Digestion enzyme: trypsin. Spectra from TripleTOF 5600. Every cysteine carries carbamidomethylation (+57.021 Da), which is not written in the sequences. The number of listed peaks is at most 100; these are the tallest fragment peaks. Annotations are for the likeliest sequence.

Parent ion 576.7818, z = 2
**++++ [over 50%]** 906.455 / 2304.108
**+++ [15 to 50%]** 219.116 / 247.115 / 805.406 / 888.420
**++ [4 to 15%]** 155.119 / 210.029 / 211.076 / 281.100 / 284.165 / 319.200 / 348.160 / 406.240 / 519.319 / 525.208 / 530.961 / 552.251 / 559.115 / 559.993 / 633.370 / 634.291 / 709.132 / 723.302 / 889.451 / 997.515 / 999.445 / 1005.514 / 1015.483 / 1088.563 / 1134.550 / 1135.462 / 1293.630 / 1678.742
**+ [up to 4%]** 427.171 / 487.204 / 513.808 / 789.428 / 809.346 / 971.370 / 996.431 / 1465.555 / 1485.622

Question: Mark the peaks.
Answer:
- y3, 319.20
- y5, 519.32
- y8, 805.41
- y9, 906.46
- y10, 1005.51
- b2, 247.12
- b3, 348.16
- a2, 219.12

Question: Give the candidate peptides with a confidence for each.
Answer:
* M[Oxidation]VTGDNISTAK (prob. 0.99)

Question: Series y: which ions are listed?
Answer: y3, y5, y8, y9 and y10.

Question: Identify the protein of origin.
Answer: Putative calcium-transporting ATPase 11, plasma membrane-type (ACA11, Q9M2L4), residues 670 to 680 (not unique: other genes encoding it, 7).

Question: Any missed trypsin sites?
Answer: Missed sites: 0.